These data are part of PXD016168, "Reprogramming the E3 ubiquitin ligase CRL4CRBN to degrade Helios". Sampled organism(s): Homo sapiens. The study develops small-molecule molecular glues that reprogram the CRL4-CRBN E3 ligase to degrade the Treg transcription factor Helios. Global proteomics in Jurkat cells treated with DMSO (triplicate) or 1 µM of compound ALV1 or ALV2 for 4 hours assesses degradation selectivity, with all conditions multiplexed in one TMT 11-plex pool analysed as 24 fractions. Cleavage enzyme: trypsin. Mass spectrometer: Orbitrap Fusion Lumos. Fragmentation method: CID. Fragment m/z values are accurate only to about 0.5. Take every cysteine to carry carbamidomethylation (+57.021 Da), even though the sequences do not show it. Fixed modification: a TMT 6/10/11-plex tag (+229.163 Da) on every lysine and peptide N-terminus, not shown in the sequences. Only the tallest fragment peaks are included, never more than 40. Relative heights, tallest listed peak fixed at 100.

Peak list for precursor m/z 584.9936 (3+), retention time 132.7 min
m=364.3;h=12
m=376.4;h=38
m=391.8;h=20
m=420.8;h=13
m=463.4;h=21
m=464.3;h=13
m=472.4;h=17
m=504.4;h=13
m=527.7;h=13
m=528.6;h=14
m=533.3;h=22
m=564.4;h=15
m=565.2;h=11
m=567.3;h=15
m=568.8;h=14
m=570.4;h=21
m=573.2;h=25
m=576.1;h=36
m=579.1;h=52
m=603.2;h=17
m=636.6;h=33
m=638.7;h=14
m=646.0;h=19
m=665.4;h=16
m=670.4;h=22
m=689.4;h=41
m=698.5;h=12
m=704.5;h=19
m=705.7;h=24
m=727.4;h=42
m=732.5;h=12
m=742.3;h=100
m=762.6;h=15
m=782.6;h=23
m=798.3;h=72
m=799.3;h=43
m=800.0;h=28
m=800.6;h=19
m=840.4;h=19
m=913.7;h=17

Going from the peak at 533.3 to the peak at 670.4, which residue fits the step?
A residue mass of 137.1, that of histidine (H), matches the observed gap of 137.1.

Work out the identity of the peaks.
533.3 [y4], 670.4 [y5], 727.4 [y6], 364.3 [y6²⁺], 840.4 [y7], 420.8 [y7²⁺], 472.4 [b2], 800.6 [b5], 913.7 [b6], 782.6 [b5-H2O], 732.5 [b11-H2O²⁺], 579.1 [precursor-H2O³⁺]

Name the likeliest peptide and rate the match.
1. EILQSLLGHTCPR, 0.99